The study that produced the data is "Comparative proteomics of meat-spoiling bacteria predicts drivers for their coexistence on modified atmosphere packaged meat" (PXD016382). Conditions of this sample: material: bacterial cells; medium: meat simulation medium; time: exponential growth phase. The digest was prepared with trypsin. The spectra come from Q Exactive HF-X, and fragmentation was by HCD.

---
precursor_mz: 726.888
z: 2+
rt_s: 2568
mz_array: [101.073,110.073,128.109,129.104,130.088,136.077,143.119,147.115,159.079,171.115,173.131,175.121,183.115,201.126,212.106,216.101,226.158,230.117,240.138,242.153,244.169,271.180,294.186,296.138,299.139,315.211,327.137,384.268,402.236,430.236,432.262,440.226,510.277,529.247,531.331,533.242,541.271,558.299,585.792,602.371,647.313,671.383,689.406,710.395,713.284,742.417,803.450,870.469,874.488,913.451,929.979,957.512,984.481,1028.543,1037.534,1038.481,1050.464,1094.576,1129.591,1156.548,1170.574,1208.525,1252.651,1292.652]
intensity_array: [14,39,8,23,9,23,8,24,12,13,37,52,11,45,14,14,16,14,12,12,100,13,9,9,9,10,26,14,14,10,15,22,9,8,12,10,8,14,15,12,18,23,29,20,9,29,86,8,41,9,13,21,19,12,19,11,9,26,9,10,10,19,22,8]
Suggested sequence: VTGTGYAPNGQIFK
Probability correct: 99%
Modified residues: none
Calculated monoisotopic mass: 1451.7409 Da
Explained intensity: 32%
Protein: HAD-IC family P-type ATPase (KII88_06165, A0AB35FZG1)
Taxon: Leuconostoc gelidum
Precursor neutral mass: 1451.761 Da
Peaks accounted for:
y7 803.450
b2 201.126
y8 874.488
a2 173.131
y10 1094.576
y1 147.115
y1-H2O 129.104
imm Y 136.077
y12 1252.651
internal GTG 216.101
imm Q 101.073
b3-H2O 240.138
b2-H2O 183.115
y2 294.186
y1-NH3 130.088
Likely interfering peptide: AGTM(+15.99)TTVHAYTASQALQDAPK (3+), giving b3 230.117, y2 244.169, y4 430.236, y5 558.299, y6 671.383, y7 742.417, y9 957.512, y10 1028.543, y11 1129.591